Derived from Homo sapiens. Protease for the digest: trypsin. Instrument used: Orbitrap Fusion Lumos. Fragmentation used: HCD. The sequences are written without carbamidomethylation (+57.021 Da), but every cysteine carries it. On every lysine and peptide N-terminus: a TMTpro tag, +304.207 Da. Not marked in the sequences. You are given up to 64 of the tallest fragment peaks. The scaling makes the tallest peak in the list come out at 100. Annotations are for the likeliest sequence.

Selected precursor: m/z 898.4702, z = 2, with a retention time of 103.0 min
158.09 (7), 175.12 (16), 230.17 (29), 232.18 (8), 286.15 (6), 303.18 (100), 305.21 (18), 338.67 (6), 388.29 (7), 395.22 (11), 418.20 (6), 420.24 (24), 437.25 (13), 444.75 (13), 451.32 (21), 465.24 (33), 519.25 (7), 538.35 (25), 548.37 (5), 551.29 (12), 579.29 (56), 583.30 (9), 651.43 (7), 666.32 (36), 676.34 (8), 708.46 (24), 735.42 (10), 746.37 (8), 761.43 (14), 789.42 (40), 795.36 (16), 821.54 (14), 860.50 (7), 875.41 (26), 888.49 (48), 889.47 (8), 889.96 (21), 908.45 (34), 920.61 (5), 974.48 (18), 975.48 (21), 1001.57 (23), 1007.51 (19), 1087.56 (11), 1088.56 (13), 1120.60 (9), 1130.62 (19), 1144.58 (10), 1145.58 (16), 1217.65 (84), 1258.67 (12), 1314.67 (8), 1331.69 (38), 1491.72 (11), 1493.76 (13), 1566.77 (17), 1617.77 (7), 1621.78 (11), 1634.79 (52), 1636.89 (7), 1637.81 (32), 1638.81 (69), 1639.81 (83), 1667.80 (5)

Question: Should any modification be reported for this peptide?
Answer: No.

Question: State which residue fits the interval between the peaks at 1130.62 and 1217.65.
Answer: Spacing 87.03 -> serine (S), residue mass 87.03.

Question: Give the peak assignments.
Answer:
451.32: y1
1001.57: y5
1130.62: y6
1217.65: y7
1331.69: y8
465.24: b1
579.29: b2
666.32: b3
795.36: b4
1314.67: y8-NH3
437.25: a1
551.29: a2
889.47: prec-H2O^2
889.96: prec-NH3^2
305.21: whole tag

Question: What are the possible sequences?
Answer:
- CNSEWVHQK [highly likely, 85%]
- none of these [less likely, 15%]

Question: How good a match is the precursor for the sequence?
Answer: Expected m/z 898.4739; deviation -4.1 ppm.

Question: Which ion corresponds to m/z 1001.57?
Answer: The signal at m/z 1001.57 corresponds to y5, namely the last 5 residues (WVHQK), charge 1+.